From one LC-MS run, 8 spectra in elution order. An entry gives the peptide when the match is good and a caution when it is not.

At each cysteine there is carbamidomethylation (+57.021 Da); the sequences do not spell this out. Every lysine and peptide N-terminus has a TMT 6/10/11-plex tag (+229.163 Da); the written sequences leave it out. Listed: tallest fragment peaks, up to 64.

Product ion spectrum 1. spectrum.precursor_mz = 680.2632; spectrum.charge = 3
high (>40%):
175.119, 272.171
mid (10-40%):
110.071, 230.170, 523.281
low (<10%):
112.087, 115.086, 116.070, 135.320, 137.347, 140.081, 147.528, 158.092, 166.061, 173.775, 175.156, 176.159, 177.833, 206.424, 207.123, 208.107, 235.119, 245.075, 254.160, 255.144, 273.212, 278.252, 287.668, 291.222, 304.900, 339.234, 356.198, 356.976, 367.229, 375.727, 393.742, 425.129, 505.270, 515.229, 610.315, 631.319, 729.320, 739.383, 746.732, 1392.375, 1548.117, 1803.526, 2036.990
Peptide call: HSS[Phospho]PHQS[Phospho]EDEEDPR
Reliability: favoured
Other contenders: HS[Phospho]SPHQS[Phospho]EDEEDPR, outside chance
The site of the modification is ambiguous.
Fragment matches (top candidate):
mz,ion
110.071,immonium H
112.087,immonium R-NH3
158.092,y1-NH3+
175.119,y1+
207.123,internal PH-CO
230.170,tag ion
235.119,internal PH
245.075,internal ED
254.160,y2-H2O+
255.144,y2-NH3+
272.171,y2+
339.234,a1+
367.229,b1+
523.281,b3-H3PO4+

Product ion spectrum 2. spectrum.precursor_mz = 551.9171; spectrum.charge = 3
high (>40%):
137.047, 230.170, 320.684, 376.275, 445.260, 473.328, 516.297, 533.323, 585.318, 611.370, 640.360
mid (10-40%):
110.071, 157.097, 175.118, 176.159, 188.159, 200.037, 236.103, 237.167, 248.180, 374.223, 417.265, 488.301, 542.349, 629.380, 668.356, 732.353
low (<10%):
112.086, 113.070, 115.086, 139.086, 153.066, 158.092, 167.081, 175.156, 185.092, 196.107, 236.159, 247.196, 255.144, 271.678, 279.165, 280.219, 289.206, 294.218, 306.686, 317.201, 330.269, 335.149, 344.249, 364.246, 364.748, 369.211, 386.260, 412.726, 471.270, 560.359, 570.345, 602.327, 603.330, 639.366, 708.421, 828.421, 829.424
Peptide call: SGAAS[Phospho]M[Oxidation]PSS[Phospho]PK
Reliability: uncertain
Other contenders: SGAASM[Oxidation]PS[Phospho]S[Phospho]PK, outside chance; SGAAS[Phospho]M[Oxidation]PS[Phospho]SPK, outside chance
The site of the modification is ambiguous.
Fragment matches (top candidate):
mz,ion
230.170,tag ion
237.167,y2++
271.678,y3-H3PO4++
289.206,a1+
317.201,b1+
374.223,b2+
376.275,y1+
417.265,a3+
445.260,b3+
473.328,y2+
488.301,a4+
516.297,b4+
542.349,y3-H3PO4+
585.318,b5-H3PO4+
629.380,y4-H3PO4+
732.353,b6-H3PO4+

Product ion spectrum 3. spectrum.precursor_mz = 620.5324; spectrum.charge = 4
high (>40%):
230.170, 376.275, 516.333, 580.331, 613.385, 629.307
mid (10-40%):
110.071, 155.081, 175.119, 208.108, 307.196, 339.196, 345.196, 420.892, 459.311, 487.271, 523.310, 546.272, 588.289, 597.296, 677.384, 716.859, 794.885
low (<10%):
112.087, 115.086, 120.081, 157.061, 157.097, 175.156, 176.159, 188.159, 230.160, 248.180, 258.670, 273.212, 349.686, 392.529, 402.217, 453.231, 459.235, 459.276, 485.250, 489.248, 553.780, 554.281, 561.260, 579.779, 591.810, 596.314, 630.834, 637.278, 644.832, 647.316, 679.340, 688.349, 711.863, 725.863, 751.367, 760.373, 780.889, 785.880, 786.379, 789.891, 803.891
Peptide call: DGSGTPS[Phospho]RHSLSGSS[Phospho]PGM[Oxidation]K
Reliability: outside chance
Other contenders: DGSGT[Phospho]PSRHSLSGSS[Phospho]PGM[Oxidation]K, outside chance; DGSGTPS[Phospho]RHSLSGS[Phospho]SPGM[Oxidation]K, outside chance; DGSGT[Phospho]PSRHSLSGS[Phospho]SPGM[Oxidation]K, outside chance
The site of the modification is ambiguous.
Fragment matches (top candidate):
mz,ion
110.071,immonium H
112.087,immonium R-NH3
230.170,tag ion
307.196,y4-CH4SO++
339.196,y4++
345.196,b1+
376.275,y1+
402.217,b2+
459.311,y2-CH4SO+
485.250,b8-H3PO4++
489.248,b3+
516.333,y3-CH4SO+
523.310,y2+
546.272,b4+
553.780,b9-H3PO4++
554.281,b9-H3PO4++ 13C
580.331,y3+
597.296,b10-H3PO4++
613.385,y4-CH4SO+
629.307,b5-H2O+
637.278,b10-H2O++
647.316,b5+
677.384,y4+
725.863,b13-H3PO4++

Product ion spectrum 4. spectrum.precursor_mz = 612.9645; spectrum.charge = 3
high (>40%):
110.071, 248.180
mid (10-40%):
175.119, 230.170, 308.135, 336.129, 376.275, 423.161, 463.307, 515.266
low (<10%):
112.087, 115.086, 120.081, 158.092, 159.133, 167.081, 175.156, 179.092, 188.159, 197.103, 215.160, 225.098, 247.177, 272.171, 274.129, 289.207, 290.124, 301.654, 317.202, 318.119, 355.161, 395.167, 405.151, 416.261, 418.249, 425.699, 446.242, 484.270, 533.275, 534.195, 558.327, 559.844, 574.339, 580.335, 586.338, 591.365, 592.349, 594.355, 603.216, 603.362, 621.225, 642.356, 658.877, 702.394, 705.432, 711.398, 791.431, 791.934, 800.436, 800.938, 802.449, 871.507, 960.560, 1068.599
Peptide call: unidentified

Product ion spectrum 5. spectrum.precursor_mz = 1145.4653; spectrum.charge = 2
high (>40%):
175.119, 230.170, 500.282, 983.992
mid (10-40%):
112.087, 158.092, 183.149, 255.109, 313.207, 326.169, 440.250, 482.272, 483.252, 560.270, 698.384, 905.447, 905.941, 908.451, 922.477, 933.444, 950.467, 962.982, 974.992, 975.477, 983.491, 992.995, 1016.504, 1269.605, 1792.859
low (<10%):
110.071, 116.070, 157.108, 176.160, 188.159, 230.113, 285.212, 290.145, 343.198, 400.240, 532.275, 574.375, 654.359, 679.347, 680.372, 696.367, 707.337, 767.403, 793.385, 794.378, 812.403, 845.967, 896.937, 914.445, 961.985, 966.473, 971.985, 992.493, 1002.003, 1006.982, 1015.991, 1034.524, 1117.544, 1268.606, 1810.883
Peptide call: none found

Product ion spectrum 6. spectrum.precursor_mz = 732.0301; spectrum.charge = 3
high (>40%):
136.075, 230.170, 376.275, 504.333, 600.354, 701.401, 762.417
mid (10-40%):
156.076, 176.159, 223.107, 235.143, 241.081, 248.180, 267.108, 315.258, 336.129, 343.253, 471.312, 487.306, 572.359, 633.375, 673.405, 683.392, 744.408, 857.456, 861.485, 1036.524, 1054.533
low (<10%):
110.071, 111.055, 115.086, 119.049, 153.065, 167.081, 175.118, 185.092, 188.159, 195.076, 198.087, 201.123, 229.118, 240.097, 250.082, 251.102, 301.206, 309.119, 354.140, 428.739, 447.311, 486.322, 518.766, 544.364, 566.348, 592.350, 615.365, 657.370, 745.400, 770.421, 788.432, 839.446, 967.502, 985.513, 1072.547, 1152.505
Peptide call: LQETSS[Phospho]QSYVEEQK
Reliability: favoured
Other contenders: LQETSSQS[Phospho]YVEEQK, outside chance
The site of the modification is ambiguous.
Fragment matches (top candidate):
mz,ion
136.075,immonium Y
201.123,internal VE-CO
223.107,internal SY-CO
229.118,internal VE
230.170,tag ion
251.102,internal SY
315.258,a1+
343.253,b1+
376.275,y1+
471.312,b2+
486.322,y2-H2O+
487.306,y2-NH3+
504.333,y2+
572.359,a3+
600.354,b3+
615.365,y3-H2O+
633.375,y3+
673.405,a4+
683.392,b4-H2O+
701.401,b4+
744.408,y4-H2O+
762.417,y4+
770.421,b5-H2O+
788.432,b5+
857.456,b6-H3PO4+
861.485,y5+
985.513,b7-H3PO4+
1072.547,b8-H3PO4+
1152.505,b8-H2O+

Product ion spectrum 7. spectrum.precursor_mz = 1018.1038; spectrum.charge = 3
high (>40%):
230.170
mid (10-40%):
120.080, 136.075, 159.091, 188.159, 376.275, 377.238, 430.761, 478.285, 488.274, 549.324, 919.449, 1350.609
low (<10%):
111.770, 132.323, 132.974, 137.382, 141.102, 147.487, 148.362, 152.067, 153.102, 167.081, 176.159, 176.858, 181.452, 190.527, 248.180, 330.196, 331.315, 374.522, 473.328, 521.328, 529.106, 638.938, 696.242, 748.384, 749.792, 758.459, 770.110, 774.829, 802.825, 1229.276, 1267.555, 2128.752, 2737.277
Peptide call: no confident match

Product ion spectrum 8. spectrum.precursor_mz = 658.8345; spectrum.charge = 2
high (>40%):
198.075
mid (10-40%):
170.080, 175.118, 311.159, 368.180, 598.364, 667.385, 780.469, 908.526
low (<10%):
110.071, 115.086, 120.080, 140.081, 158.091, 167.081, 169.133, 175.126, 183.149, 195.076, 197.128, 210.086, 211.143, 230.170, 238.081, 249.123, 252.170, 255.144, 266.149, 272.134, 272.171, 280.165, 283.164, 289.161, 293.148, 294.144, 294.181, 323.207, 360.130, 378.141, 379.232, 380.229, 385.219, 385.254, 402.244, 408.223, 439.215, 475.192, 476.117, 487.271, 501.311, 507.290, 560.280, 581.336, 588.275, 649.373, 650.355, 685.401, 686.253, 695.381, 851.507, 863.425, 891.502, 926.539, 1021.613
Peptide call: no reliable match

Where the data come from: The sample was obtained from Homo sapiens. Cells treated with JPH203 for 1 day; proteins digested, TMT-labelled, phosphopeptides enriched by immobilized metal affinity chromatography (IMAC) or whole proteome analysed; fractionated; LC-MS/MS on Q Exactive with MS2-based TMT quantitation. Sample details: strain: KKU-100; material: biliary tract cancer cells; extract: IMAC phosphopeptide enrichment. Protease used: trypsin. These spectra were measured on Q Exactive.